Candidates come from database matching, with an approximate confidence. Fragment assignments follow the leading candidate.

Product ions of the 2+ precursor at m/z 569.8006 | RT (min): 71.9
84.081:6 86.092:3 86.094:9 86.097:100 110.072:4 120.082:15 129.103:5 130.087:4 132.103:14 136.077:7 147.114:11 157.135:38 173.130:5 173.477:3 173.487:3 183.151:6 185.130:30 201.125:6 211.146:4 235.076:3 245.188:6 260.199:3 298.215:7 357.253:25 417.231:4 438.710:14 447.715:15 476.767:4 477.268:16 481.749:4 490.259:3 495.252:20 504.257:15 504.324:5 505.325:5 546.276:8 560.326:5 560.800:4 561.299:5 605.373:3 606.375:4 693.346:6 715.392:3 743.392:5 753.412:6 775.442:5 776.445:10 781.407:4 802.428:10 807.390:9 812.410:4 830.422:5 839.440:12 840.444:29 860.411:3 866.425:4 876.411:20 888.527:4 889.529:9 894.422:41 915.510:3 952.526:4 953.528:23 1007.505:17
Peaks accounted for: 132.103 y1 +I; 245.188 y2 +L; 417.231 b3 +RLM(+15.99); 546.276 b4 +E; 693.346 b5 +F; 807.390 b6 +N; 894.422 b7 +S; 447.715 b7++; 1007.505 b8 +L; 504.257 b8++; 743.392 b6-CH4SO; 830.422 b7-CH4SO; 876.411 b7-H2O; 438.710 b7-H2O++; 495.252 b8-H2O++; 866.425 a7; 560.800 precursor-H2O++; 173.130 internal SL-CO; 201.125 internal SL; 86.097 immonium L/I; 120.082 immonium F; 561.299 precursor-H2O++ isotope
What it could be: {"RLM(+15.99)EFNSLI": "very strong, 99%"}
Molecular formula: C50H83N13O15S; Calculated monoisotopic mass: 1137.5852 Da; Precursor mass error: +1.2 ppm; Explained intensity: 49%; Cleavages seen: 6 of 8; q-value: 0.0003; Source protein: Serine/threonine-protein kinase ATR (ATR, Q13535); Residues: 2337-2345; Species: Homo sapiens; Residues the ladder does not order: R1-M3

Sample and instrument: The origin of the sample is Homo sapiens. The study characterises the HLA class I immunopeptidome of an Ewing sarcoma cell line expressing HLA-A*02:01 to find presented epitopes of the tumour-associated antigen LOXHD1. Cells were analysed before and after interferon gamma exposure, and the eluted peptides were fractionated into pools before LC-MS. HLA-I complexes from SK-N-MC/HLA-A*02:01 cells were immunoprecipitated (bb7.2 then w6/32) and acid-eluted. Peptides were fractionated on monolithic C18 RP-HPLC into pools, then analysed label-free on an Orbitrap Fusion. Experimental condition: run type: fraction series; strain: SK-N-MC expressing HLA-A*02:01; material: cells; health: Ewing sarcoma; treatment: interferon gamma; dose: 100 IU/mL; time: 24 h; extract: HLA class I peptides (bb7.2 immunoprecipitation); fraction: 2. The peptides were not produced by a protease digestion step. Peptides were fragmented with HCD and the spectra were recorded on Orbitrap Fusion.